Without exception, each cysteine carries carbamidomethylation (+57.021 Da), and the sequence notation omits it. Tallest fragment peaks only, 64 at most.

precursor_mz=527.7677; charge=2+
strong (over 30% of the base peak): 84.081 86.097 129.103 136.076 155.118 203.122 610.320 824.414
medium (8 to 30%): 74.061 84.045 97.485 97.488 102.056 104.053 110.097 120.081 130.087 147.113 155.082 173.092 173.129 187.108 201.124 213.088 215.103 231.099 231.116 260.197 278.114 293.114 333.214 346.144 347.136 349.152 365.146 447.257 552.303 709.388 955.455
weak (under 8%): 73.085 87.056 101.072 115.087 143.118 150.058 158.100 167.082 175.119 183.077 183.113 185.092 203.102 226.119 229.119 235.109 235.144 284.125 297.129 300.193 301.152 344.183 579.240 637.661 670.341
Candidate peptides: {"VMDVYNSVK": "99%"}
Chemical formula: C46H75N11O15S
Monoisotopic mass: 1053.5165 Da
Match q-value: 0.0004
Order not shown by the fragments: S7-V8
Explained peaks:
a2: 203.122
immonium Y: 136.076
y1-H2O: 129.103
y7: 824.414
y5: 610.320
immonium K-NH3: 84.081
y1: 147.113
immonium M: 104.053
y1-NH3: 130.087
int. YNS-H2O: 347.136
y6: 709.388
b3: 346.144
y3: 333.214
y4: 447.257
int. YNS: 365.146
b2: 231.116
y8: 955.455
immonium N: 87.056
int. NSV: 301.152

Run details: Sample conditions: organism: Montipora capitata; material: coral tissue and skeletal matrix. Proteins were digested with trypsin. Note that the data were acquired on Q Exactive with HCD fragmentation.